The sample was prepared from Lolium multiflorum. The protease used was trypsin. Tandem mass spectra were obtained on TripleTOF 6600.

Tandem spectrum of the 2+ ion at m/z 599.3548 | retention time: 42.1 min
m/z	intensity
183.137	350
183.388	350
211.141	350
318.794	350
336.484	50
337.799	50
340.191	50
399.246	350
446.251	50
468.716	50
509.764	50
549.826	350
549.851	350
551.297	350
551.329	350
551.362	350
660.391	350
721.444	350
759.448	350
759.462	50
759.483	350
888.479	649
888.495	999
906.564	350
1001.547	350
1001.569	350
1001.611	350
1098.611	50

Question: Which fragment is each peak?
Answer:
y4	446.25
y6	660.39
y7	759.46
y8	888.50
y9	1001.57
y10	1098.61
y10^2	549.83

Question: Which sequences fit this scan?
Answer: VPIEVTIGELK
Est. probability: 90%

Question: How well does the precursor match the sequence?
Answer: Expected m/z 599.3581; deviation -5.5 ppm.

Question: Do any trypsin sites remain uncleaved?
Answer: No, none.

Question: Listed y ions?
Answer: y4, y6, y7, y8, y9 and y10.